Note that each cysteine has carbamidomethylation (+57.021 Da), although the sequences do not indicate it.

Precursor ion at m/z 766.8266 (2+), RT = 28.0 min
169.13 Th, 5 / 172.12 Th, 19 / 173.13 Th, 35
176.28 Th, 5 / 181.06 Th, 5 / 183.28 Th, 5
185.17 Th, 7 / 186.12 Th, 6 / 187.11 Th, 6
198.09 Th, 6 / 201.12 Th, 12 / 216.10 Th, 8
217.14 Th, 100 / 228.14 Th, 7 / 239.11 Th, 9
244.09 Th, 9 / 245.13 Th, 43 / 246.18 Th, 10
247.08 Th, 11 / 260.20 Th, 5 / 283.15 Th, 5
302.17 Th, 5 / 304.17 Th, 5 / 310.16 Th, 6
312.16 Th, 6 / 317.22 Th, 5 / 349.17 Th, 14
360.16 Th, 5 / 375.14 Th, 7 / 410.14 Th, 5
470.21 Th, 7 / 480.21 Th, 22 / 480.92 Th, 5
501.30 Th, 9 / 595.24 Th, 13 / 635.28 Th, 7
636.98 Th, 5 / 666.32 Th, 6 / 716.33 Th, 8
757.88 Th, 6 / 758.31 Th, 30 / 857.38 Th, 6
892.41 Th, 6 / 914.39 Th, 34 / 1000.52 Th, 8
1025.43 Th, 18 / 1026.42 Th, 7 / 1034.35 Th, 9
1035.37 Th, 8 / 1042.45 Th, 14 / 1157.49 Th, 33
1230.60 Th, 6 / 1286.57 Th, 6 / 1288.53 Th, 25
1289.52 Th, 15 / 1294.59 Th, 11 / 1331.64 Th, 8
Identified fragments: 216.10: int(DQ-28) | 217.14: a2 | 244.09: int(DQ) | 245.13: b2 | 247.08: int(MD) | 349.17: y3 | 375.14: int(MDQ) | 410.14: int(YDM) | 480.21: y4 | 595.24: y5 | 758.31: y6 | 857.38: y7 | 914.39: y8 | 1025.43: y9-17 | 1042.45: y9 | 1157.49: y10 | 1288.53: y11
Peptide call: MLMDQGVYDMSDK (99%)
Modifications: none
Calculated mass: 1531.6357 Da
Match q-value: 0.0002
Termini: one end was not made by the enzyme
Stretches of unproven order: M1-L2, S11-K13

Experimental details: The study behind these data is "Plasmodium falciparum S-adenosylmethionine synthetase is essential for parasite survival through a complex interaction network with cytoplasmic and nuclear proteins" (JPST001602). Sample details: organism: Plasmodium falciparum; strain: NF54; extract: streptavidin pull-down of biotinylated proteins; method: nanoLC-MS/MS Orbitrap Exploris 480 DDA positive mode. The digesting enzyme was trypsin. Note that fragmentation was by HCD.